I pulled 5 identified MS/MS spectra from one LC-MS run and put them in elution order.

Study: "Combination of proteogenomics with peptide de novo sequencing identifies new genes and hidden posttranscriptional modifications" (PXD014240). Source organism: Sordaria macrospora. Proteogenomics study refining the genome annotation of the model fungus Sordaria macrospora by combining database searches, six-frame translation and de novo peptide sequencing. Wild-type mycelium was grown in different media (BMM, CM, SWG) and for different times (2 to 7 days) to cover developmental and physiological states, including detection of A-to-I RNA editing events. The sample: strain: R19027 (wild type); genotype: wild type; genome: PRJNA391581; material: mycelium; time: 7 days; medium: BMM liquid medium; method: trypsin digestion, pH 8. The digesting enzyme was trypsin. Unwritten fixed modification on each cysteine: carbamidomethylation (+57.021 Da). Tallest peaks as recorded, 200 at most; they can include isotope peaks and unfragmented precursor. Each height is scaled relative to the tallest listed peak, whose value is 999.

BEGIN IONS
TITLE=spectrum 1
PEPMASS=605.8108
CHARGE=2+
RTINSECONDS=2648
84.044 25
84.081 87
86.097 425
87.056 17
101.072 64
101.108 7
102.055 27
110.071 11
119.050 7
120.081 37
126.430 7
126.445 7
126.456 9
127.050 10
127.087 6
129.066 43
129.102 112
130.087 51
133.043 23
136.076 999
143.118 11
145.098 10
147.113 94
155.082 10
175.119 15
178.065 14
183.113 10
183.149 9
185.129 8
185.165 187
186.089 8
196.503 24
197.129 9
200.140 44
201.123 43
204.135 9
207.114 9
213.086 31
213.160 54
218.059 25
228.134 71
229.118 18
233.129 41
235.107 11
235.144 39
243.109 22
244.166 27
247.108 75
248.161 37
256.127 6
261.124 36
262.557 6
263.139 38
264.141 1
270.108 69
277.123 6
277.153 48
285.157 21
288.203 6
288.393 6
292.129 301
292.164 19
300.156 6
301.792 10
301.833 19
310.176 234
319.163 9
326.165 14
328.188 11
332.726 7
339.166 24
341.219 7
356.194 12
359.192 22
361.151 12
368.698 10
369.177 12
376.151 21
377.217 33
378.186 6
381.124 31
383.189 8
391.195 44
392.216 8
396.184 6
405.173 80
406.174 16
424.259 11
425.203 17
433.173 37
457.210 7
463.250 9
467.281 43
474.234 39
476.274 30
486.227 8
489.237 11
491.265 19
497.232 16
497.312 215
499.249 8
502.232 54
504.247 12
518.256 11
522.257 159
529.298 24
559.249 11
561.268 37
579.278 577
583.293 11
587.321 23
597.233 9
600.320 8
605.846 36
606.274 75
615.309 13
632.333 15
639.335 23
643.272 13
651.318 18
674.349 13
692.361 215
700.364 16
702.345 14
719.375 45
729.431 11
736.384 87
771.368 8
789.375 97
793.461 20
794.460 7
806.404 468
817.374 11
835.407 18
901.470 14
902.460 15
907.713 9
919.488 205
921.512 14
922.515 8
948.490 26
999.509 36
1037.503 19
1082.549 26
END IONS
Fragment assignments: y1 +K = 147.113, y2 +Y = 310.176, y3 +D = 425.203, y4 +P = 522.257, y5 +G = 579.278, y6 +I = 692.361, y7 +N = 806.404, y8 +I = 919.488, y9 +Y = 1082.549, b2 +GA = 129.066, b3 +Y = 292.129, y1-H2O = 129.102, y1-NH3 = 130.087, y2-H2O = 292.164, y4-H2O = 504.247, y5-H2O = 561.268, y6-H2O = 674.349, y7-NH3 = 789.375, y8-H2O = 901.470, y8-NH3 = 902.460, b5-NH3 = 502.232, b6-NH3 = 615.309, a2 = 101.072, int(GP-CO) = 127.087, int(GP) = 155.082, int(IN-CO) = 200.140, int(AY-CO) = 207.114, int(PD) = 213.086, int(IN) = 228.134, int(AY) = 235.107, int(GPD) = 270.108, int(YI) = 277.153, int(NIG) = 285.157, int(INI) = 341.219, int(PDY) = 376.151, int(YIN) = 391.195, int(GPDY) = 433.173, imm. K-NH3 = 84.081, imm. L/I = 86.097, imm. N = 87.056, imm. K = 101.108, imm. Y = 136.076
Interpretation: GAYINIGPDYK (99%)

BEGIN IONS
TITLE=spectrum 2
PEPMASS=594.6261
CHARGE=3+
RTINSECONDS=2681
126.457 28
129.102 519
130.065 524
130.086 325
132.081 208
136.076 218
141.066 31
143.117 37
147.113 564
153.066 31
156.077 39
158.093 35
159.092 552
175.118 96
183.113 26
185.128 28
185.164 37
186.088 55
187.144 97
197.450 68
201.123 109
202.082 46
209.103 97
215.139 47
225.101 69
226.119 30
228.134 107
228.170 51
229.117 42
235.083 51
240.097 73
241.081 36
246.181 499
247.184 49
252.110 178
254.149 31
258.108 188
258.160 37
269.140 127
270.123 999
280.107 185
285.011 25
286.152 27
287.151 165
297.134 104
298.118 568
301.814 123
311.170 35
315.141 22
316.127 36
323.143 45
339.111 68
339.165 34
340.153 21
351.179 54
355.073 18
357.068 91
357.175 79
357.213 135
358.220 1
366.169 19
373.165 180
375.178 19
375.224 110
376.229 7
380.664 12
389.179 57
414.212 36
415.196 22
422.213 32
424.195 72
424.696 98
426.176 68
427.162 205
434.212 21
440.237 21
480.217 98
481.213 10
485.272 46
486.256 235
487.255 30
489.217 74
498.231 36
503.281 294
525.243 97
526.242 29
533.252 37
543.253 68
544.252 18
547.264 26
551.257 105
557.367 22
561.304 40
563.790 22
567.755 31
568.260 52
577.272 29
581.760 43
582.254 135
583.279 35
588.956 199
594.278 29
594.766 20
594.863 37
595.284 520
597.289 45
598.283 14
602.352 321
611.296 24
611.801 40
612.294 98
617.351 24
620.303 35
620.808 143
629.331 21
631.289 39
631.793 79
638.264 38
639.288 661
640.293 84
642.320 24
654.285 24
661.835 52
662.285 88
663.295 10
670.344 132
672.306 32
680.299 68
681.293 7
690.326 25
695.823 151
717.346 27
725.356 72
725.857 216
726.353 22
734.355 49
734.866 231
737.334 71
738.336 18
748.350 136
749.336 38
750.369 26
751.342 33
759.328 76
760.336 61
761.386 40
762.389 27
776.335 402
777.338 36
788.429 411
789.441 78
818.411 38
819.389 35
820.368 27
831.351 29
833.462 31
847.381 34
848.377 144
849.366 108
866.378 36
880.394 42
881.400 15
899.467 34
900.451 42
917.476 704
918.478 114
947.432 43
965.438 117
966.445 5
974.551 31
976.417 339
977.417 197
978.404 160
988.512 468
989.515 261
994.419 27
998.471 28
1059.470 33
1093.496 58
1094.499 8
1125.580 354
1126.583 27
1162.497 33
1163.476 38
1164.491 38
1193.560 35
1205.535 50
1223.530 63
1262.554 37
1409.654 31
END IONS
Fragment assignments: y1 +K = 147.113, y2 +V = 246.181, y3 +E = 375.224, y4 +Q = 503.281, y5 +V = 602.352, y6 +W = 788.429, y7 +E = 917.476, y8 +A = 988.512, y9 +H = 1125.580, y10++ +N = 620.303, b2 +QW = 315.141, b4 +EV = 543.253, y1-H2O = 129.102, y1-NH3 = 130.086, y2-H2O = 228.170, y3-H2O = 357.213, y4-H2O = 485.272, y4-NH3 = 486.256, y7-H2O = 899.467, y7-NH3 = 900.451, y10-NH3++ = 611.801, y12-H2O++ = 725.356, y12-NH3++ = 725.857, b2-H2O = 297.134, b2-NH3 = 298.118, b3-H2O = 426.176, b3-NH3 = 427.162, b4-H2O = 525.243, b5-H2O = 639.288, b7-H2O = 847.381, b7-NH3 = 848.377, b7-H2O++ = 424.195, b8-H2O = 976.417, b9-H2O = 1162.497, b9-H2O++ = 581.760, b9-NH3++ = 582.254, b10-NH3 = 1262.554, b10-H2O++ = 631.289, a2 = 287.151, prec-NH3+++ = 588.956, int(EV-CO) = 201.123, int(HA) = 209.103, int(VQ) = 228.134, int(EV) = 229.117, int(QE-H2O) = 240.097, int(NH) = 252.110, int(QE) = 258.108, int(WE) = 316.127, int(VQE-H2O) = 339.165, int(VNH) = 351.179, int(VQE) = 357.175, int(WVQ) = 414.212, int(WEV) = 415.196, int(VNHA) = 422.213, int(EVNH) = 480.217, imm. W = 159.092, y2 13C = 247.184, y3-H2O 13C = 358.220, y3 13C = 376.229, y4-NH3 13C = 487.255, b4-H2O 13C = 526.242, b4 13C = 544.252, b5-H2O 13C = 640.293, y12-NH3++ 13C = 726.353, y7 13C = 918.478, b8-H2O 13C = 977.417, y8 13C = 989.515, y9 13C = 1126.583
Interpretation: QWEVNHAEWVQEVK (99%)

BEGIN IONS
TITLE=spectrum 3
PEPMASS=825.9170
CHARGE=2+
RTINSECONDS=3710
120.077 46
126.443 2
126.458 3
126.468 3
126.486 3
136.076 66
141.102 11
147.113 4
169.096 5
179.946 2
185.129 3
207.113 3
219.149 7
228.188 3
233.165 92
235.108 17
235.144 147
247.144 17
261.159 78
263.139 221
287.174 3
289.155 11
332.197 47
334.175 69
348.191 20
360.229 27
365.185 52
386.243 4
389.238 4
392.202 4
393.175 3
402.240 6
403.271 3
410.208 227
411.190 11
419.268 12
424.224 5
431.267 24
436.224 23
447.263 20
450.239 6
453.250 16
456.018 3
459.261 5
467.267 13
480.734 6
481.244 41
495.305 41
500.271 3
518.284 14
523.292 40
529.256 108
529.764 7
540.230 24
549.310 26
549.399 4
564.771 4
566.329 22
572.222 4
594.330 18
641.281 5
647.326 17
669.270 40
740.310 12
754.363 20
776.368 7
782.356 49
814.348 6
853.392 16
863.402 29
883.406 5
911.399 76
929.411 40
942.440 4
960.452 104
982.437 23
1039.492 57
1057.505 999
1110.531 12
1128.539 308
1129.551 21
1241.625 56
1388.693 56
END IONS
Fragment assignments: y1 +K = 147.113, y3 +LE = 389.238, y4 +E = 518.284, y5 +E = 647.326, y6 +E = 776.368, y7 +S = 863.402, y8 +P = 960.452, y8++ = 480.734, y9 +P = 1057.505, y9++ = 529.256, y10 +A = 1128.539, y10++ = 564.771, y11 +I = 1241.625, y12 +F = 1388.693, b2 +YV = 263.139, b3 +F = 410.208, b4 +I = 523.292, b5 +A = 594.330, y4-H2O = 500.271, y8-H2O = 942.440, y9-H2O = 1039.492, y10-H2O = 1110.531, a2 = 235.144, int(AP-CO) = 141.102, int(AP) = 169.096, int(IA) = 185.129, int(VF-CO) = 219.149, int(FI-CO) = 233.165, int(VF) = 247.144, int(FI) = 261.159, int(FIA) = 332.197, int(VFI) = 360.229, int(PPSE) = 411.190, int(VFIA) = 431.267, int(PPSEE) = 540.230, int(PSEEE) = 572.222, int(PPSEEE) = 669.270, imm. Y = 136.076, y10 13C = 1129.551
Interpretation: YVFIAPPSEEELEK (99%)

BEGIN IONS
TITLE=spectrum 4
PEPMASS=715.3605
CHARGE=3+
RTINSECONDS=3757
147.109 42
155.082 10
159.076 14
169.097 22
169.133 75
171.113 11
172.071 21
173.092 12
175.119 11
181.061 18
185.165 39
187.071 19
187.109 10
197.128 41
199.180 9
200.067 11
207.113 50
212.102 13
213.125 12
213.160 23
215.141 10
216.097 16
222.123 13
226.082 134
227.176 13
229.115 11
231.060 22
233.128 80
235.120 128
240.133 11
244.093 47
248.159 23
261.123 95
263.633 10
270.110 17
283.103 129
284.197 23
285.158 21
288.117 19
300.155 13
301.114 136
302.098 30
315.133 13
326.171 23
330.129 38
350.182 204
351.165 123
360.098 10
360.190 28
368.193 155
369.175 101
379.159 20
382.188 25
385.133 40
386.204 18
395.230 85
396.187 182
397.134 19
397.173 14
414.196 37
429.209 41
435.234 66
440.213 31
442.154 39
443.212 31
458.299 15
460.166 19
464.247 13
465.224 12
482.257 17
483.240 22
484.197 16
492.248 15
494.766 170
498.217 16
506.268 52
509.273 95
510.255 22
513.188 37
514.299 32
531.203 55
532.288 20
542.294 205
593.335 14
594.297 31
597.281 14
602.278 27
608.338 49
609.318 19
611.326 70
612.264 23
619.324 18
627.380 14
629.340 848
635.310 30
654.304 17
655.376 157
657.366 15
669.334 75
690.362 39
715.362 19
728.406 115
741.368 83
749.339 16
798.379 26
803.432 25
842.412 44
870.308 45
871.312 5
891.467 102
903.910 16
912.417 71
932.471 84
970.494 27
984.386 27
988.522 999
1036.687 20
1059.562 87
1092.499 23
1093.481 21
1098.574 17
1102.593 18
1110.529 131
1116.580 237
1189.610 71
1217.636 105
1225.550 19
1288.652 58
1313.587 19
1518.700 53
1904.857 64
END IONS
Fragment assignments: y2 +TK = 248.159, y3 +F = 395.230, y4 +H = 532.288, y5 +P = 629.340, y6 +V = 728.406, y7 +Y = 891.467, y8 +P = 988.522, y8++ = 494.766, y9 +A = 1059.562, y10 +G = 1116.580, y11 +T = 1217.636, y11++ = 609.318, y12 +A = 1288.652, y14 +DD = 1518.700, b2 +EN = 244.093, b3 +G = 301.114, b4 +I = 414.196, b7 +LVD = 741.368, y5-H2O = 611.326, y10-H2O = 1098.574, b2-H2O = 226.082, b3-H2O = 283.103, b4-H2O = 396.187, b4-NH3 = 397.173, b5-H2O = 509.273, b5-NH3 = 510.255, b6-H2O = 608.338, a2 = 216.097, a4 = 386.204, prec+++ = 715.362, int(AT-H2O) = 155.082, int(TG) = 159.076, int(AP) = 169.097, int(VP-CO) = 169.133, int(GI) = 171.113, int(NG) = 172.071, int(AT) = 173.092, int(LV-CO) = 185.165, int(DA) = 187.071, int(VP) = 197.128, int(IL-CO) = 199.180, int(LV) = 213.160, int(IL) = 227.176, int(DD) = 231.060, int(PY-CO) = 233.128, int(PH) = 235.120, int(PY) = 261.123, int(DAT-H2O) = 270.110, int(GIL) = 284.197, int(DAT) = 288.117, int(DDA) = 302.098, int(VDD) = 330.129, int(PYV) = 360.190, int(PHF) = 382.188, int(LVDD) = 443.212
Interpretation: ENGILVDDATGAPYVPHFTK (99%)

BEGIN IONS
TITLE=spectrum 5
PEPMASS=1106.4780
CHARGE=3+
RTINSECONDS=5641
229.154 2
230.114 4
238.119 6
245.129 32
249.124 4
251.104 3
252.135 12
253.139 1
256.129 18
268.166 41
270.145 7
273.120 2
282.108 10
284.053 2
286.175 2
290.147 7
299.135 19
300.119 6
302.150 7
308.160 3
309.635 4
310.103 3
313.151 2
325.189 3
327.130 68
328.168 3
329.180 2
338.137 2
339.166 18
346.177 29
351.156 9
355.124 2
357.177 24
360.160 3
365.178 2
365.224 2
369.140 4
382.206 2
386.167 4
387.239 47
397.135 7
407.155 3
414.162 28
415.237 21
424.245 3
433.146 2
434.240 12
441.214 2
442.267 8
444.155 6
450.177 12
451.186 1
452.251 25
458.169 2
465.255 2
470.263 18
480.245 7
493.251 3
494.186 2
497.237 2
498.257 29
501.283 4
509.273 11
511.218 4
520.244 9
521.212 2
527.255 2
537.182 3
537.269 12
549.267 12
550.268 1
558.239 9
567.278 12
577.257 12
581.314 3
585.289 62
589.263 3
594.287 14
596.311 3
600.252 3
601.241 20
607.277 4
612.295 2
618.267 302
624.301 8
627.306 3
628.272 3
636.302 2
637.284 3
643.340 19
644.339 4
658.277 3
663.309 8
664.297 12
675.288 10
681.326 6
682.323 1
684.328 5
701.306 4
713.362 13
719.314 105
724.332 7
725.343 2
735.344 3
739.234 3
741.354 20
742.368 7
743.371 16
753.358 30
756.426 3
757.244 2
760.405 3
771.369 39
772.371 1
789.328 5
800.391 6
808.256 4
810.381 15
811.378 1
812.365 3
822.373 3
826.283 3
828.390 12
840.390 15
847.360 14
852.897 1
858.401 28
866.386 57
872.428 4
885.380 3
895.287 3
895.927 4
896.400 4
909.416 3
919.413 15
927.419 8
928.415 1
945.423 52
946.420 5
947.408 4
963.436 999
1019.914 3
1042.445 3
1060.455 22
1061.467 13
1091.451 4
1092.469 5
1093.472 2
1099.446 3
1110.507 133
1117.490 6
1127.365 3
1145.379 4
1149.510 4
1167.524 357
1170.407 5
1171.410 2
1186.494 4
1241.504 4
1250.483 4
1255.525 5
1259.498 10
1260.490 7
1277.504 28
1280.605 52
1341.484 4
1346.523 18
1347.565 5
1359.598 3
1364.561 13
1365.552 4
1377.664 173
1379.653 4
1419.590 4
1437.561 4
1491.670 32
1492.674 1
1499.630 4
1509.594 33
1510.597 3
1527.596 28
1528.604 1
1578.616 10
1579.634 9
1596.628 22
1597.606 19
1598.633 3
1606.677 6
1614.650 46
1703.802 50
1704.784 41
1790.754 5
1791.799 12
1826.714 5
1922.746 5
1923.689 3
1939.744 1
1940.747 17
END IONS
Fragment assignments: y2 +DR = 290.147, y3 +C = 450.177, y4 +A = 521.212, y5 +P = 618.267, y5++ = 309.635, y6 +T = 719.314, y6++ = 360.160, y7 +F = 866.386, y8 +P = 963.436, y9 +F = 1110.507, y10 +G = 1167.524, y11 +L = 1280.605, y12 +P = 1377.664, y15 +PDN = 1703.802, b3 +SPA = 256.129, b4 +T = 357.177, b5 +L = 470.263, b6 +D = 585.289, b7 +W = 771.369, b8 +S = 858.401, b9 +S = 945.423, b10 +D = 1060.455, b11 +G = 1117.490, b12 +C = 1277.504, b13 +S = 1364.561, b14 +Y = 1527.596, b15 +S = 1614.650, b17 +PD = 1826.714, b18 +N = 1940.747, y2-NH3 = 273.120, y3-NH3 = 433.146, y5-H2O = 600.252, y5-NH3 = 601.241, y6-H2O = 701.306, y6-H2O++ = 351.156, y10-H2O = 1149.510, y19-NH3++ = 1092.469, y29-H2O++ = 1606.677, b3-H2O = 238.119, b4-H2O = 339.166, b5-H2O = 452.251, b6-H2O = 567.278, b7-H2O = 753.358, b8-H2O = 840.390, b9-H2O = 927.419, b10-H2O = 1042.445, b12-H2O = 1259.498, b13-H2O = 1346.523, b14-H2O = 1509.594, b15-H2O = 1596.628, b18-H2O = 1922.746, a4 = 329.180, a5 = 442.267, a7 = 743.371, int(FP) = 245.129, int(FT) = 249.124, int(SY) = 251.104, int(PAT-H2O) = 252.135, int(PLG) = 268.166, int(PAT) = 270.145, int(SPD-H2O) = 282.108, int(ATL) = 286.175, int(SPD) = 300.119, int(GFP) = 302.150, int(NPL) = 325.189, int(PDN) = 327.130, int(PFT-H2O) = 328.168, int(SYS) = 338.137, int(PFT) = 346.177, int(NPLG) = 382.206, int(SPDN) = 414.162, int(PLGF) = 415.237, int(PACD) = 444.155, int(PATLD) = 498.257, int(PDNPL) = 537.269, int(PDNPLG) = 594.287, int(PAT-H2O) 13C = 253.139, b7 13C = 772.371, b9-H2O 13C = 928.415, b9 13C = 946.420, b10 13C = 1061.467, b14-H2O 13C = 1510.597, b14 13C = 1528.604
Interpretation: SPATLDWSSDGCSYSPDNPLGFPFTPACDR (99%)